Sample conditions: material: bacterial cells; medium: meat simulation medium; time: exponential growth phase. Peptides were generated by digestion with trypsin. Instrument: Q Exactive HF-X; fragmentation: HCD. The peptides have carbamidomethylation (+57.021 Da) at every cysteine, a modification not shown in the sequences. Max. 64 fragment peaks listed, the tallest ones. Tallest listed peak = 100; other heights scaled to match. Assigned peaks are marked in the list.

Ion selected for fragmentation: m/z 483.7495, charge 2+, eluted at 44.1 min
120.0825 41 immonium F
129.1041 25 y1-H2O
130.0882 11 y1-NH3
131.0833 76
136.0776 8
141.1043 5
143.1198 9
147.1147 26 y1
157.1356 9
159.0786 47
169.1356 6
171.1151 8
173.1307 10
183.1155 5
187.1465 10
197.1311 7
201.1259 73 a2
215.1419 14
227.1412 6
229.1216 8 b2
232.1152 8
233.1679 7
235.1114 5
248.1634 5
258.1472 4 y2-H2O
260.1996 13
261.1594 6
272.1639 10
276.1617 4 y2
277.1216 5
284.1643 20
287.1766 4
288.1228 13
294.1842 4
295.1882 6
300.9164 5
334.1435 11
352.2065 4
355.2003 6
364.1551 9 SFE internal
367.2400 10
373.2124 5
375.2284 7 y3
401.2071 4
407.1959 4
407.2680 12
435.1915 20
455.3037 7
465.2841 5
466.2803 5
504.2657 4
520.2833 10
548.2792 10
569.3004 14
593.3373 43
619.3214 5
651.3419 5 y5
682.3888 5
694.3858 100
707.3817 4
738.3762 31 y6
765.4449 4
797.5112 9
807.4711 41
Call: DISFEVEK (98%)
Intensity explained: 27% | Bonds covered: 5 of 7 | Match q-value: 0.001 | Taxon: Carnobacterium maltaromaticum | Measured neutral mass: 965.484 Da | Residues whose order the peaks leave open: D1-I2, F4-E5